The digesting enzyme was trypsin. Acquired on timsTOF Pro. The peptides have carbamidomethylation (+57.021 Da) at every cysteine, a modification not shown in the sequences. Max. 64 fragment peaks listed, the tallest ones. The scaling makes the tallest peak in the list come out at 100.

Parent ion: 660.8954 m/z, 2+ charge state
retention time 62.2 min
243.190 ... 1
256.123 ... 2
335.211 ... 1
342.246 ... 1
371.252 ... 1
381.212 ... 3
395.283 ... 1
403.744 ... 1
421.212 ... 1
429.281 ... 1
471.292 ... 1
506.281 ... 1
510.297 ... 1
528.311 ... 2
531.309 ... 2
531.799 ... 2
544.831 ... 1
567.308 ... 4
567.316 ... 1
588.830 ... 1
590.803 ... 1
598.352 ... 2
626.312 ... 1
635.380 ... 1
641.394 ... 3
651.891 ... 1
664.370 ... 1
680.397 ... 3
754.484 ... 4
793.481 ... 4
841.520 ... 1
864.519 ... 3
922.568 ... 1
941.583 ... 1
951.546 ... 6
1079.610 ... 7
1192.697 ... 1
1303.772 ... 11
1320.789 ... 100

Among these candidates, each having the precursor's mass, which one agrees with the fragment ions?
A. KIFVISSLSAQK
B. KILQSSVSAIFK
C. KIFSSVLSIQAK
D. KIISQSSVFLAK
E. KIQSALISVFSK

KIQSALISVFSK, choice E. A count of matched b and y ions gives 2 for A, 2 for B, 2 for C, 2 for D and 12 for E.

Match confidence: 99%
Fragment ions:
1320.789 → parent
1079.610 → y(10)
951.546 → y(9)
793.481 → y(7)
754.484 → b(7)
641.394 → b(6)
864.519 → y(8)
680.397 → y(6)
381.212 → y(3)
528.311 → b(5)
531.309 → y(10)-H2O²⁺
531.799 → y(10)-NH3²⁺
1192.697 → y(11)
841.520 → b(8)
567.316 → y(5)
342.246 → a(3)
651.891 → parent-H2O²⁺
510.297 → b(5)-H2O
922.568 → b(9)-H2O